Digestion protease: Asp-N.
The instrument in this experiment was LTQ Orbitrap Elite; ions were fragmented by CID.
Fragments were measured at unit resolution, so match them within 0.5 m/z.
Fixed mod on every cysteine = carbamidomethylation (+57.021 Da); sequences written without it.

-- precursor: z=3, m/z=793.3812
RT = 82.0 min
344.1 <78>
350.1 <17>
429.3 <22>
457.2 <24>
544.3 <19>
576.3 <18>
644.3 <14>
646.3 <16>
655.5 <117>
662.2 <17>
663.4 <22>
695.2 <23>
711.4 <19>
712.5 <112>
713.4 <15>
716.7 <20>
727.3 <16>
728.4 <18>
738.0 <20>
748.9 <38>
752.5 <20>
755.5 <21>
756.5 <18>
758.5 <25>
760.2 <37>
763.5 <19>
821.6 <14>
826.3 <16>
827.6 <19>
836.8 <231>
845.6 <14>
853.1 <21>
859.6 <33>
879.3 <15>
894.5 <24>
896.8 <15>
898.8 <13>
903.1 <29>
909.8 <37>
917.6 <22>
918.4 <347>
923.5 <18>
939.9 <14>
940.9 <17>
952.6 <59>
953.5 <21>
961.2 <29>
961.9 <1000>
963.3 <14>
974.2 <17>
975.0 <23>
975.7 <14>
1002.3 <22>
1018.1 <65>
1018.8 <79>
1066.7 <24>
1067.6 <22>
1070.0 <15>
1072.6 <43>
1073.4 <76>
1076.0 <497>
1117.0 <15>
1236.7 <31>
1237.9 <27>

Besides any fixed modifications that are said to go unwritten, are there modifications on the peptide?
Negative.

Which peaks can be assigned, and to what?
961.9  y16^2
1076.0  y18^2
918.4  y15^2
836.8  y14^2
655.5  y11^2
712.5  y12^2
344.1  b3
1018.1  y17^2
1072.6  b18^2
457.2  b4

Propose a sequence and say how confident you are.
DIDISYTFNPREPNREPVSE
Confidence: secure, 99%

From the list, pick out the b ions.
b3, b4 and b18.

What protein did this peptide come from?
Protein arginine N-methyltransferase 1 (rmt1, Q9URX7), residues 314 to 333.